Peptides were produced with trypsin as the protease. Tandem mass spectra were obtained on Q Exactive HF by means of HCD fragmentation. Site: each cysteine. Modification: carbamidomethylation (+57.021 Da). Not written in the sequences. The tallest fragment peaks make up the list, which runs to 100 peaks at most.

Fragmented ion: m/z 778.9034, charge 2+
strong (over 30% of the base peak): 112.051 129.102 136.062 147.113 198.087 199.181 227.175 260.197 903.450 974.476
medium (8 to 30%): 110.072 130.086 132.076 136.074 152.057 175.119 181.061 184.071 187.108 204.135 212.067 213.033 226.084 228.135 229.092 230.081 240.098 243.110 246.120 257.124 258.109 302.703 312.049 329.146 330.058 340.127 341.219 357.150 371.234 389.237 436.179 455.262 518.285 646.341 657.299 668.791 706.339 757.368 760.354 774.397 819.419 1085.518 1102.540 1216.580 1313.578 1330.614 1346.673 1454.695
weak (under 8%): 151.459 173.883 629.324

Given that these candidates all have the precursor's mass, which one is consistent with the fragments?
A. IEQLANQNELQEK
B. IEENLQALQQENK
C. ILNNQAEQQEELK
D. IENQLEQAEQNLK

ILNNQAEQQEELK, candidate C. b and y ions that find a matching peak: 2 for A, 1 for B, 14 for C and 2 for D.

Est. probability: 99%
Explained peaks: 129.10 = y1-H2O, 130.09 = y1-NH3, 147.11 = y1, 199.18 = a2, 227.18 = b2, 228.14 = int. LN, 229.09 = int. NN, 240.10 = int. EQ-H2O, 243.11 = int. NQ, 257.12 = int. QQ, 258.11 = int. EQ, 260.20 = y2, 329.15 = int. QAE, 341.22 = b3, 357.15 = int. NNQ, 371.23 = y3-H2O, 389.24 = y3, 455.26 = b4, 518.29 = y4, 646.34 = y5, 657.30 = y11-NH3 2+, 757.37 = y6-NH3, 774.40 = y6, 903.45 = y7, 974.48 = y8, 1085.52 = y9-NH3, 1102.54 = y9, 1216.58 = y10, 1330.61 = y11